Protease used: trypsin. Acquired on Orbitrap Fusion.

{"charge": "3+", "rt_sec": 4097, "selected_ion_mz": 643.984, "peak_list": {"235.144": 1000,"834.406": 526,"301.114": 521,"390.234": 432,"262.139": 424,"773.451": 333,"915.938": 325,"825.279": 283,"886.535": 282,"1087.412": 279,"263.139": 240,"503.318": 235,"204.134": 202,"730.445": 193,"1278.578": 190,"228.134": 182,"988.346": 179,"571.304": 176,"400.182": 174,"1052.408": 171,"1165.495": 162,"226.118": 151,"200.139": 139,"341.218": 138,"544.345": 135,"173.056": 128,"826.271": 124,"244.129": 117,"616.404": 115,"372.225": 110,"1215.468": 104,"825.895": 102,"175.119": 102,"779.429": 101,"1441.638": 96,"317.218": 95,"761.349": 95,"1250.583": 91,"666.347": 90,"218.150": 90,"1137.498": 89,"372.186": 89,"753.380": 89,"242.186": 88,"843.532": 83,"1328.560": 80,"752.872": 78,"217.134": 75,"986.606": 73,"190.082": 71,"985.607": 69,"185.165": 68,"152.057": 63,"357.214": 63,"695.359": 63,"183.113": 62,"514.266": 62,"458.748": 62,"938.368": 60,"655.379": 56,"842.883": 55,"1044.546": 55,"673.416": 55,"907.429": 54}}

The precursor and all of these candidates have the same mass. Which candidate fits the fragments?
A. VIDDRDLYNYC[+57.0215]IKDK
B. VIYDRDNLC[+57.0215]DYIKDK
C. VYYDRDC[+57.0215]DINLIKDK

Selected: C, VYYDRDC[+57.0215]DINLIKDK.

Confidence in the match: 0.99
Peaks accounted for:
- 200.139: int(IN-CO)
- 228.134: int(IN)
- 235.144: a2
- 242.186: int(IK)
- 244.129: y2-H2O
- 262.139: y2
- 263.139: b2
- 341.218: int(INL)
- 357.214: y6-NH3++
- 372.225: y3-H2O
- 390.234: y3
- 503.318: y4
- 616.404: y5
- 695.359: y11++
- 730.445: y6
- 752.872: y12++
- 753.380: y12++ isotope
- 825.895: b13-H2O++
- 834.406: y13++
- 843.532: y7
- 907.429: y14-NH3++
- 915.938: y14++
- 1087.412: b8
Looks chimeric with: GDQVITQGGLIGK (2+, m/z 643.36): b2 173.056, y2 204.134, b3 301.114, y3 317.218, b4 400.182, y6 544.345, y8 773.451, y9 886.535, y10 985.607